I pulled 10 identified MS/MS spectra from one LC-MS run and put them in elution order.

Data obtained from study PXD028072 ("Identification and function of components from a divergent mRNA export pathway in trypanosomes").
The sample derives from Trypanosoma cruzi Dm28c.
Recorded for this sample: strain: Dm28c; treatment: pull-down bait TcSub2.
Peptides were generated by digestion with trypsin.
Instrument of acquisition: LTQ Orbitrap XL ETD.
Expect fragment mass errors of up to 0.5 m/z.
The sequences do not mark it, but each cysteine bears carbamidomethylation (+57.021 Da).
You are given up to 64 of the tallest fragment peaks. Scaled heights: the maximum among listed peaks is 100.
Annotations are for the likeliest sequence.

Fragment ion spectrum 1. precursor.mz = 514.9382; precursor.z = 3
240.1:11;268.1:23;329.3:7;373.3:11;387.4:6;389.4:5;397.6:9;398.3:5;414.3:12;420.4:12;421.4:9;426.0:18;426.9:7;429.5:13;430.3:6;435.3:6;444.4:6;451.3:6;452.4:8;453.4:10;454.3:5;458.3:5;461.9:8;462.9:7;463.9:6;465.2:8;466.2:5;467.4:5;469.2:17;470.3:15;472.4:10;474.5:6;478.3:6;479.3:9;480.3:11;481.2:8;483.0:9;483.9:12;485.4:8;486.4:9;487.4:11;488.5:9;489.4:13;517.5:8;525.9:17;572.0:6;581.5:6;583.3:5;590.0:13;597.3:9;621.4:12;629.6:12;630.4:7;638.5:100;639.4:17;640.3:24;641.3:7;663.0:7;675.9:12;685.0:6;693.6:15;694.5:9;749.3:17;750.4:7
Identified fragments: 240.1 (a2) | 268.1 (b2) | 329.3 (y6^2+) | 373.3 (y3) | 461.9 (y8^2+) | 472.4 (b8^2+) | 525.9 (y9^2+) | 590.0 (y10^2+) | 621.4 (b5) | 638.5 (y11^2+) | 685.0 (b12^2+) | 749.3 (b6) | 750.4 (b6 isotope)
What it could be:
1. (pyro)-QRPQQQHGARPTR [99%]
Protein match: 40S ribosomal protein S21 (TCDM_00667, V5BWF3)
Species: Trypanosoma cruzi
Residues whose order the peaks leave open: Q1-R2, A9-R10, P11-T12

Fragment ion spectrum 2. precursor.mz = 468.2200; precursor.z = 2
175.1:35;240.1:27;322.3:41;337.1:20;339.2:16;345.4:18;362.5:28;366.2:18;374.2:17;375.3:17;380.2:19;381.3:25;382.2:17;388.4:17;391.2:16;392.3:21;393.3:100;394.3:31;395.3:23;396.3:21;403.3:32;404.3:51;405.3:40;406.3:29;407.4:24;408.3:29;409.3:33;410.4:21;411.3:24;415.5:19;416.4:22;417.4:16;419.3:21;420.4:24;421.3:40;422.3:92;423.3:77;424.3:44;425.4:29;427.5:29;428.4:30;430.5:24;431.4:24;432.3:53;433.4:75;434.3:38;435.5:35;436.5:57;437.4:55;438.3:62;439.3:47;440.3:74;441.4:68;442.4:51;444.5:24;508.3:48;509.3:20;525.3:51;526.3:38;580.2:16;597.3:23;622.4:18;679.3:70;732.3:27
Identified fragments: 175.1 (y1) | 240.1 (b2-17) | 322.3 (y2) | 393.3 (y3) | 394.3 (y3 isotope) | 404.3 (y7^2+) | 508.3 (y4) | 509.3 (y4 isotope) | 525.3 (b5-18) | 597.3 (b6-17) | 622.4 (y5) | 679.3 (y6)
What it could be:
1. QQGNDAFR [99%]
Protein match: peptidylprolyl isomerase (TCDM_09867, V5AP12)
Species: Trypanosoma cruzi
Residues whose order the peaks leave open: none

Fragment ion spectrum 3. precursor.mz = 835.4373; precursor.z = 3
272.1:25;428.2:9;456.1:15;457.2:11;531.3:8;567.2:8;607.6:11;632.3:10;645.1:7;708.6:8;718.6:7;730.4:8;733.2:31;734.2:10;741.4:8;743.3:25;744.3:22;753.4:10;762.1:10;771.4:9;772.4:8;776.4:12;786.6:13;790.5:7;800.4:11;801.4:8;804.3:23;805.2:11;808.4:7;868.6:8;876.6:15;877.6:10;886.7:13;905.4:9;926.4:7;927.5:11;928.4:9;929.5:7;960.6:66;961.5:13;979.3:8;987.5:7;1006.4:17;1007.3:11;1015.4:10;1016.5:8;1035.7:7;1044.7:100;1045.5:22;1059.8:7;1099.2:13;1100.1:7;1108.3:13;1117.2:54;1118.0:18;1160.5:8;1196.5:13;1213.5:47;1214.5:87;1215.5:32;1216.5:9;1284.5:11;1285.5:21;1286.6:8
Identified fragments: 272.1 (y2) | 456.1 (y4-18) | 531.3 (y5) | 567.2 (b6-18) | 632.3 (y6) | 730.4 (y22^3+) | 733.2 (y7) | 734.2 (y7 isotope) | 753.4 (b8) | 800.4 (b16^2+) | 804.3 (y8) | 805.2 (y8 isotope) | 876.6 (y17^2+) | 886.7 (b18^2+) | 905.4 (y9) | 960.6 (y19^2+) | 1006.4 (y10) | 1007.3 (y10 isotope) | 1044.7 (y21^2+) | 1059.8 (b22^2+) | 1117.2 (b23^2+)
What it could be:
1. SVETPAPAPKPPQVVTTATTGSDPR [99%]
Protein match: dihydrolipoyllysine-residue succinyltransferase (TCDM_06392, V5DCU5)
Species: Trypanosoma cruzi
Residues whose order the peaks leave open: S1-E3, P5-A6, P7-A8, P9-V15, G21-S22, P24-R25

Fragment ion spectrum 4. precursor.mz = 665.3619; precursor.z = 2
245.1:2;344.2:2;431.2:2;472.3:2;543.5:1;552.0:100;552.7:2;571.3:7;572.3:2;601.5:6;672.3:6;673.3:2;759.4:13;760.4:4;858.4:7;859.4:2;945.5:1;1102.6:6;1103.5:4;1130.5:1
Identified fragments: 552.0 (y10^2+) | 571.3 (b6) | 572.3 (b6 isotope) | 601.5 (y11^2+) | 672.3 (y6) | 673.3 (y6 isotope) | 759.4 (y7) | 760.4 (y7 isotope) | 858.4 (y8) | 859.4 (y8 isotope) | 1102.6 (y10) | 1103.5 (y10 isotope)
What it could be:
1. GAVPFVSPASLER [90%]
Protein match: Mitochondrial RNA binding complex 1 subunit (TCDM_03925, V5BHU4)
Species: Trypanosoma cruzi
Residues whose order the peaks leave open: G1-A2, P4-F5, P8-R13

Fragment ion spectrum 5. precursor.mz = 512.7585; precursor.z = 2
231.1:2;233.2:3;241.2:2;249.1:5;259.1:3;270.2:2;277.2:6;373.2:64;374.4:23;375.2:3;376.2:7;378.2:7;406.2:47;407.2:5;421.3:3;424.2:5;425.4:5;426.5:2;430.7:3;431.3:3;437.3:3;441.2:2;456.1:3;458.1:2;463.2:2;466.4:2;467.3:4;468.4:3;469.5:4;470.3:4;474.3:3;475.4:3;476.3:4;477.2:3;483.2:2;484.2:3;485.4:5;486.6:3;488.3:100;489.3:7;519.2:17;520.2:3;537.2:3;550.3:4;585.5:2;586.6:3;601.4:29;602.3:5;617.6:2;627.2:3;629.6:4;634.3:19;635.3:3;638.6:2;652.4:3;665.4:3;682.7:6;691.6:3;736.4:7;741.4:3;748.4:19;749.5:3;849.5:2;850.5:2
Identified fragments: 249.1 (a2) | 277.2 (b2) | 373.2 (y3) | 374.4 (y3 isotope) | 406.2 (b3-18) | 407.2 (b3-18 isotope) | 424.2 (b3) | 470.3 (y4-18) | 488.3 (y4) | 489.3 (y4 isotope) | 519.2 (b4-18) | 520.2 (b4-18 isotope) | 537.2 (b4) | 601.4 (y5) | 602.3 (y5 isotope) | 634.3 (b5-18) | 635.3 (b5-18 isotope) | 652.4 (b5) | 748.4 (y6)
What it could be:
1. EFFIDPTR [99%]
Residues whose order the peaks leave open: E1-F2, P6-R8

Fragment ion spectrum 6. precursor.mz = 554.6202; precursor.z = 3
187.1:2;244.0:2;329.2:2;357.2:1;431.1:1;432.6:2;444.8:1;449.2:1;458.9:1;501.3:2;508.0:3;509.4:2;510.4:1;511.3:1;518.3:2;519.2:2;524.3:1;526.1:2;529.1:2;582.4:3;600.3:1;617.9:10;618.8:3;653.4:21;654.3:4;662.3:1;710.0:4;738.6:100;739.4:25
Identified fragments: 187.1 (b2) | 244.0 (b3) | 582.4 (y9^2+) | 617.9 (y10^2+) | 653.4 (y11^2+) | 710.0 (y12^2+) | 738.6 (y13^2+)
What it could be:
1. SVGLAAMDMVNEIRR [90%]
Protein match: H(+)-exporting diphosphatase (TCDM_04844, V5BFF6)
Species: Trypanosoma cruzi
Residues whose order the peaks leave open: S1-V2, M7-R15

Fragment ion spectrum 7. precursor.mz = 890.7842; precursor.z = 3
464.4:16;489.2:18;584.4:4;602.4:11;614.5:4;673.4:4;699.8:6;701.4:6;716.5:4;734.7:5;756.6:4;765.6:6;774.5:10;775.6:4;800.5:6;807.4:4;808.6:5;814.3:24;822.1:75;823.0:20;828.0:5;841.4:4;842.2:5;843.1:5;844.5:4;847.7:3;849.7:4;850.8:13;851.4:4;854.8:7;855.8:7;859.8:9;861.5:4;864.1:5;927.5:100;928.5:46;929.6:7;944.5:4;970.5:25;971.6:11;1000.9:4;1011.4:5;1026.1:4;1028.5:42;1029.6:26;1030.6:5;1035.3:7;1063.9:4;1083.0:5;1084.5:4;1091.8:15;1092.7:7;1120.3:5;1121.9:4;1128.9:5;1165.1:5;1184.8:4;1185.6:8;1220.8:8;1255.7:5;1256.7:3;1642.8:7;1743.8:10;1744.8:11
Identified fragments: 464.4 (y9^2+) | 489.2 (y5) | 584.4 (y6-18) | 602.4 (y6) | 701.4 (y7) | 765.6 (b15^2+) | 800.5 (b8) | 822.1 (b16^2+) | 850.8 (y16^2+) | 927.5 (y9) | 928.5 (y9 isotope) | 970.5 (b10) | 971.6 (b10 isotope) | 1026.1 (b20-18^2+) | 1028.5 (y10) | 1029.6 (y10 isotope) | 1035.3 (b20^2+) | 1084.5 (b11) | 1091.8 (b21^2+) | 1120.3 (b22^2+) | 1184.8 (b23^2+) | 1185.6 (b12) | 1255.7 (y12) | 1256.7 (y12 isotope) | 1642.8 (b16) | 1743.8 (b17) | 1744.8 (b17 isotope)
What it could be:
1. LVLACGGEAVNTTENLTPEVLGEAGR [90%]
Protein match: Chaperonin alpha subunit (TCDM_04101, V5B209)
Species: Trypanosoma cruzi
Residues whose order the peaks leave open: L1-E8, A9-V10, T13-E14, P18-E19, A24-R26

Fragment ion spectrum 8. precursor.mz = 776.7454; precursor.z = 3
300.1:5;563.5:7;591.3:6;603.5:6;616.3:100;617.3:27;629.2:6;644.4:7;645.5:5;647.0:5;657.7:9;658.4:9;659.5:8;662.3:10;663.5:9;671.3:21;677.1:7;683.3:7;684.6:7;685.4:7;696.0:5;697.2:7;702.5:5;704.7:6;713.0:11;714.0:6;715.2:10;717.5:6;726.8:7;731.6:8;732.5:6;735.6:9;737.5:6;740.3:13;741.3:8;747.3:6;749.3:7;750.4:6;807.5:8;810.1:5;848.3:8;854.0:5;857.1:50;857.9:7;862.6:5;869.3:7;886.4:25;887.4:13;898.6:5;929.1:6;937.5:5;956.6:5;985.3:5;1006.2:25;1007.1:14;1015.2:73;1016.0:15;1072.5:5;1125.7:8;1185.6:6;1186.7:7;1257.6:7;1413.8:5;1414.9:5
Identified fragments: 300.1 (b3) | 616.3 (y6) | 617.3 (y6 isotope) | 713.0 (b14-18^2+) | 715.2 (y7) | 807.5 (b16^2+) | 857.1 (b17^2+) | 869.3 (y9-17) | 886.4 (y9) | 887.4 (y9 isotope) | 1006.2 (y20-18^2+) | 1015.2 (y20^2+) | 1185.6 (b11)
What it could be:
1. DALPYVNSVLIASVNGVPADSAR [90%]
Protein match: Uncharacterized protein (TCDM_08375, V5ASD7)
Species: Trypanosoma cruzi
Residues whose order the peaks leave open: D1-L3, P4-I11, A12-V14, N15-G16, P18-R23

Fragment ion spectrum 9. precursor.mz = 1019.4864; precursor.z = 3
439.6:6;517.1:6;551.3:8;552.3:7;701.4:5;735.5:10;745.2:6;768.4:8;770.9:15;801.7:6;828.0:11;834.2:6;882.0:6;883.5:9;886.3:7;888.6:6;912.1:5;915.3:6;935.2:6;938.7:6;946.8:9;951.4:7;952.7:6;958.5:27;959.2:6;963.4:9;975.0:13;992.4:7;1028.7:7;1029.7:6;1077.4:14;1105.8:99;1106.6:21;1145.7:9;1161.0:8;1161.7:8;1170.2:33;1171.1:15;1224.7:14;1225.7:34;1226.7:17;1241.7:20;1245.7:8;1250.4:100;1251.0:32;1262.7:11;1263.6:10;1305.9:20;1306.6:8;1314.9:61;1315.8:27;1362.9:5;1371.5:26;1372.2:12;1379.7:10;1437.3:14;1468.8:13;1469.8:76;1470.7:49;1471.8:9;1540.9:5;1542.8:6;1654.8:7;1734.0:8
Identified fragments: 745.2 (y13^2+) | 801.7 (y14^2+) | 883.5 (y15^2+) | 886.3 (b8-18) | 946.8 (y16^2+) | 958.5 (y24^3+) | 963.4 (b17^2+) | 1077.4 (y18^2+) | 1105.8 (y19^2+) | 1145.7 (b20^2+) | 1161.0 (y20-18^2+) | 1170.2 (y20^2+) | 1245.7 (y10) | 1250.4 (y21^2+) | 1305.9 (y22-18^2+) | 1314.9 (y22^2+) | 1371.5 (y23^2+)
What it could be:
1. ALMLECEGMEQYISGVILHDETVYQK [99%]
Protein match: Fructose-bisphosphate aldolase (TCDM_01107, V5DRF2)
Species: Trypanosoma cruzi
Residues whose order the peaks leave open: A1-L2, M9-E10, S14-V16, L18-D20, E21-K26

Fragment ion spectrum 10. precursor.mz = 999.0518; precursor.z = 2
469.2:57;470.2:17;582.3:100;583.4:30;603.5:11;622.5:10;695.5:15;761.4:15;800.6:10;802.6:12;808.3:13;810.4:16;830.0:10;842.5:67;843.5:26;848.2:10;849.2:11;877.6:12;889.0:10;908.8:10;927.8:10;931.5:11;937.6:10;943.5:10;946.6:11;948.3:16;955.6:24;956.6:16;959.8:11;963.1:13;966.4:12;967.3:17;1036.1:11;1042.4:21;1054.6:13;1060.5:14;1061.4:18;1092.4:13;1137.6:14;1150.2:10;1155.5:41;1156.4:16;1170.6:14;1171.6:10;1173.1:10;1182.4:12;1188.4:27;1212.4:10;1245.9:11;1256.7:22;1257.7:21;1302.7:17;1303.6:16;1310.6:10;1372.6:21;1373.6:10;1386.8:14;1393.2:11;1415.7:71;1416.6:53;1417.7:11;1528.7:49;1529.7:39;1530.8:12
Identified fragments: 469.2 (y4) | 470.2 (y4 isotope) | 582.3 (y5) | 583.4 (y5 isotope) | 695.5 (y6) | 810.4 (b8-18) | 842.5 (y7) | 843.5 (y7 isotope) | 937.6 (y8-18) | 943.5 (b9) | 955.6 (y8) | 956.6 (y8 isotope) | 1042.4 (b10) | 1054.6 (y9) | 1137.6 (b11-18) | 1155.5 (b11) | 1156.4 (b11 isotope) | 1256.7 (y11) | 1257.7 (y11 isotope) | 1302.7 (b12) | 1303.6 (b12 isotope) | 1415.7 (b13) | 1416.6 (b13 isotope) | 1528.7 (b14) | 1529.7 (b14 isotope)
What it could be:
1. ALQDALESDVIFILPQPK [90%]
Protein match: Uncharacterized protein (TCDM_04320, V5B1R9)
Species: Trypanosoma cruzi
Residues whose order the peaks leave open: A1-E7, S8-D9, P15-K18